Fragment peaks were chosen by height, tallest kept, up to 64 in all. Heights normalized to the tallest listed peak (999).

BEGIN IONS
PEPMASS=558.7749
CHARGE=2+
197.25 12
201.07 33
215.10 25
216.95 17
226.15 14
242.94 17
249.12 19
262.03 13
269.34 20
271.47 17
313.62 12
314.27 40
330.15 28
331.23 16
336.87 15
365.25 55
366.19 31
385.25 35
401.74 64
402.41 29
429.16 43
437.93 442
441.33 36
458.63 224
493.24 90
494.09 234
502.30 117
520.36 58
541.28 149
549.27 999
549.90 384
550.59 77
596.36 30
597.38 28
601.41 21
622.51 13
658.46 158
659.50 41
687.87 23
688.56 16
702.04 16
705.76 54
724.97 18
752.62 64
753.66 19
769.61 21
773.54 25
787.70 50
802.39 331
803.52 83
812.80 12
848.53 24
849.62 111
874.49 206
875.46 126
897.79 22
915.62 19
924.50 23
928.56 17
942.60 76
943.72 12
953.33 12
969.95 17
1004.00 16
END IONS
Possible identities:
1. LESEVGHW(+3.99)R: 90%
Molecular formula: C48H73N15O16
Precursor mass error: -0.6 ppm
Matched intensity: 52%
Protein match: Thyroid receptor-interacting protein 11 (TRIP11, Q15643)
Protein positions: 184-192
Order not fixed by the main ion series: L1-E2, S3-E4, V5-G6
What each peak is:
a2	215.10
y2	365.25
y7^2	437.93
b4-H2O	441.33
y8-H2O^2	493.24
y3	502.30
y4-H2O or b5-NH3	541.28
precursor-H2O^2	549.27
y5	658.46
y5 13C	659.50
b7	752.62
b7 13C	753.66
y6-H2O	769.61
y7	874.49
y7 13C	875.46
b8-H2O	924.50
b8	942.60
b8 13C	943.72

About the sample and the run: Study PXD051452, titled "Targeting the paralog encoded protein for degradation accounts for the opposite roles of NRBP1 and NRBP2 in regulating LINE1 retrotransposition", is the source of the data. The biological material was derived from Homo sapiens. Experimental condition: strain: MCF-7; material: cells; extract: immunoprecipitate, in-gel trypsin digest. The peptides come from proteins digested with trypsin. Fragments were measured at unit resolution, so match them within 0.5 m/z.